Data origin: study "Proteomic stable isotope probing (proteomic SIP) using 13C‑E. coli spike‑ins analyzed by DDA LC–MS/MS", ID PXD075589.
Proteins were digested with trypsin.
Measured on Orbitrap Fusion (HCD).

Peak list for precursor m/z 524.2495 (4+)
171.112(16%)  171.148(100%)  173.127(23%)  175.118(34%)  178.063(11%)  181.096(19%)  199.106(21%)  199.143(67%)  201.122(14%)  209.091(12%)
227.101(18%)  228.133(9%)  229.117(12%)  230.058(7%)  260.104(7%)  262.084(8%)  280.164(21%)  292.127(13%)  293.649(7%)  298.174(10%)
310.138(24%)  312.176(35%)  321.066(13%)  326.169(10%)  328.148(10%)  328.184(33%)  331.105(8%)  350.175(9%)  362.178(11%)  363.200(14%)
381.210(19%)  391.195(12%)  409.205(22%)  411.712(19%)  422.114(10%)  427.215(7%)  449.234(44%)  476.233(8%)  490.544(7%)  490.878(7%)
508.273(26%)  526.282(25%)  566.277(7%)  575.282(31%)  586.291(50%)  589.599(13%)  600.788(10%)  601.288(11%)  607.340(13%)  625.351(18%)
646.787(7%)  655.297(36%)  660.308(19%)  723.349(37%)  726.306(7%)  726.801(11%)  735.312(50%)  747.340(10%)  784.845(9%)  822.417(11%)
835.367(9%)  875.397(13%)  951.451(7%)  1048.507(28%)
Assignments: y1 = 175.118 | y2 = 312.176 | y3 = 449.234 | y4 = 586.291 | y4 2+ = 293.649 | y5 = 723.349 | y5 2+ = 362.178 | y6 = 822.417 | y6 2+ = 411.712 | y7 = 951.451 | y7 2+ = 476.233 | y8 = 1048.507 | y8 3+ = 350.175 | y9 2+ = 575.282 | y10 2+ = 655.297 | y11 2+ = 735.312 | y11 3+ = 490.544 | y12 2+ = 784.845 | y13 2+ = 835.367 | y14 3+ = 589.599 | b2 = 199.143 | b3 = 328.184 | b5 = 526.282 | b6 = 625.351 | y9-H2O 2+ = 566.277 | y10-NH3 2+ = 646.787 | y11-H2O 2+ = 726.306 | y11-NH3 2+ = 726.801 | b5-H2O = 508.273 | b6-H2O = 607.340 | a2 = 171.148 | internal-PT-CO = 171.112 | internal-TV-CO = 173.127 | internal-PT-H2O = 181.096 | internal-PT = 199.106 | internal-TV = 201.122 | internal-EP-H2O = 209.091 | internal-EP = 227.101 | internal-VE = 229.117 | internal-VC(cam) = 260.104 | internal-C(cam)T = 262.084 | internal-PTV-H2O = 280.164 | internal-PTV = 298.174 | internal-EPT-H2O = 310.138 | internal-C(cam)C(cam) = 321.066 | internal-VEP = 326.169 | internal-EPT = 328.148 | internal-C(cam)C(cam)T = 422.114 | internal-VEPT = 427.215 | y11 3+ 13C = 490.878
Peptide call: VVEPTVC(cam)C(cam)TPEVHHHHR
Probability correct: 0.99
Elemental formula: C88H136N30O26S2
Precursor error: +0.3 ppm
Explained intensity: 85%
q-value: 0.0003